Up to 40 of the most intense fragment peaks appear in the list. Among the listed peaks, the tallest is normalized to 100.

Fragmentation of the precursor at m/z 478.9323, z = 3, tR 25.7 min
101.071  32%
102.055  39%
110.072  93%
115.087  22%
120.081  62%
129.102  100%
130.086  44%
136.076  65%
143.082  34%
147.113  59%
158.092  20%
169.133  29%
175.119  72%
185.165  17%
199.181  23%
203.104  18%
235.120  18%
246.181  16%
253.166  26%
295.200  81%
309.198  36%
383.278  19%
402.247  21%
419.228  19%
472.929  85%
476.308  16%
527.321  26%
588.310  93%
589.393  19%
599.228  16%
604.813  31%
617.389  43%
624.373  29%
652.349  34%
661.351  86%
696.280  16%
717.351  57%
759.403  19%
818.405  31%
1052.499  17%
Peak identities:
| m/z | ion |
|---|---|
| 175.119 | y1 +R |
| 402.247 | y3 +NL |
| 588.310 | y5 +GE |
| 717.351 | y6 +E |
| 818.405 | y7 +T |
| 604.813 | y10++ +RPH |
| 661.351 | y11++ +L |
| 383.278 | b3 +ILR |
| 617.389 | b5 +PH |
| 309.198 | b5++ |
| 158.092 | y1-NH3 |
| 652.349 | y11-H2O++ |
| 199.181 | a2 |
| 589.393 | a5 |
| 472.929 | p-H2O+++ |
| 235.120 | int. PH |
| 102.055 | E immonium |
| 110.072 | H immonium |
Likeliest peptide: ILRPHTEGENLR
Chance of being right: 0.99
Modified residues: none
Calculated monoisotopic mass: 1433.7739 Da
Precursor error: +0.8 ppm
Share of listed intensity explained: 52%
Bonds covered: 8 of 11
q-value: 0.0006
Measured neutral mass: 1433.775 Da
Peptide ends: one end was not made by the enzyme

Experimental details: Source organism: Drosophila melanogaster. The protease here was trypsin. MS instrument: Q Exactive | fragmentation: HCD.